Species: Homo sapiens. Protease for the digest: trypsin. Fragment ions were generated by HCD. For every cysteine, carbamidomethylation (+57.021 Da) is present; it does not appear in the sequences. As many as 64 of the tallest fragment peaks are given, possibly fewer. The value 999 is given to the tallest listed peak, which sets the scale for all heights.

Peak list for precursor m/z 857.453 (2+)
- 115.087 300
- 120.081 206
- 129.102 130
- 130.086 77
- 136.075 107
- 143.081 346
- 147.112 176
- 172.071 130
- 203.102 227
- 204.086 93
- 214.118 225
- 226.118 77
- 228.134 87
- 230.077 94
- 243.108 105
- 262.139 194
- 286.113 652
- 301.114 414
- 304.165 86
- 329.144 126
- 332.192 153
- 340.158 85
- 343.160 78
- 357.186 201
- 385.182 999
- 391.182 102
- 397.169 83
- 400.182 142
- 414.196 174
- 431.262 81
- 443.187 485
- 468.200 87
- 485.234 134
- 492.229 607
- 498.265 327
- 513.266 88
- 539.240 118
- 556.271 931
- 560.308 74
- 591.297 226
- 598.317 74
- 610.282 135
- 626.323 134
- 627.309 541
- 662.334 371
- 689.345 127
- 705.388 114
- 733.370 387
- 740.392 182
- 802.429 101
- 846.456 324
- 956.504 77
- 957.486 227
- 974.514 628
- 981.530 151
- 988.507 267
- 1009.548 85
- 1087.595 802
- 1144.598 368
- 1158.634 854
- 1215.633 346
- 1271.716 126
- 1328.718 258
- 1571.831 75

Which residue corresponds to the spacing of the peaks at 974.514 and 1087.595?
The peaks are 113.081 apart, matching leucine or isoleucine (L/I) with residue mass 113.084.

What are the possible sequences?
{"(carb)-VADNLAIQLAAVTEDK": 0.99}

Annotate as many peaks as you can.
115.087: a1, 129.102: y1-H2O, 130.086: y1-NH3, 143.081: b1, 147.112: y1, 214.118: b2, 228.134: NL internal, 230.077: DN internal, 262.139: y2, 301.114: ADN internal, 329.144: b3, 343.160: DNL internal, 391.182: y3, 414.196: ADNL internal, 443.187: b4, 492.229: y4, 539.240: b5-NH3, 556.271: b5, 591.297: y5, 610.282: b6-NH3, 627.309: b6, 662.334: y6, 733.370: y7, 740.392: b7, 846.456: y8, 956.504: y9-H2O, 957.486: y9-NH3, 974.514: y9, 981.530: b9, 1087.595: y10, 1158.634: y11, 1271.716: y12, 1571.831: y15

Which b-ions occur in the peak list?
b1, b2, b3, b4, b5, b6, b7 and b9.

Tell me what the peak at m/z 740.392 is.
m/z 740.392 is labelled b7, which refers to the first 7 residues (VADNLAI), charge 1+.

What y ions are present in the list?
y1, y2, y3, y4, y5, y6, y7, y8, y9, y10, y11, y12 and y15.

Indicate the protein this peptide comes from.
Interleukin enhancer-binding factor 3 (ILF3, Q12906), residues 128 to 143.